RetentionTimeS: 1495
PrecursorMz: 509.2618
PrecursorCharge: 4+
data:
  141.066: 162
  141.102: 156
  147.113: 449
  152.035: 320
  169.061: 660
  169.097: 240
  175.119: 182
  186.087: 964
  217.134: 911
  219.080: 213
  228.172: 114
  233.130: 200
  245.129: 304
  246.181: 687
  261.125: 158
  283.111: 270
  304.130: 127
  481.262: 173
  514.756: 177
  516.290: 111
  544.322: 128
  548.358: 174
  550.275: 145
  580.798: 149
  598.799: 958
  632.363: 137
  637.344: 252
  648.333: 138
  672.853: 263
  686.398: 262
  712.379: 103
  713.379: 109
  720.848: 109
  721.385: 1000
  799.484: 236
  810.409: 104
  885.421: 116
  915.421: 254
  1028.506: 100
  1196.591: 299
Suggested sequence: GQYPFPALGHRPHGGTDVK (confidence 90%)
Mods: none
Formula: C92H136N28O25
Error: -2.5 ppm
Backbone bonds with an ion: 8 of 18
Organism: Trichuris suis
Precursor neutral mass: 2033.018 Da
Residues the ladder does not order: G1-Q2, Y3-F5, G9-R11, P12-D17
Identified fragments:
141.102: int PA-CO
147.113: y1
169.061: b2-NH3
169.097: int PA
186.087: b2
217.134: int PF-CO
228.172: y2-H2O
233.130: int YP-CO
245.129: int PF
246.181: y2
261.125: int YP
481.262: y14³⁺
580.798: y11²⁺
632.363: int PALGHR
637.344: y12²⁺
672.853: y13²⁺
712.379: y14-H2O²⁺
721.385: y14²⁺
810.409: y8

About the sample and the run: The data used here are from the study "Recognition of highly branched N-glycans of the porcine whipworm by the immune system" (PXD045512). Sample: Trichuris suis. SDS-PAGE band excised, reduced, alkylated, in-gel trypsin digestion; nano-LC on Acclaim PepMap C18 (25 cm) with acetonitrile/formic acid gradient; Q Exactive HF Orbitrap, positive mode, top-10 HCD data-dependent acquisition. Proteolysis: trypsin.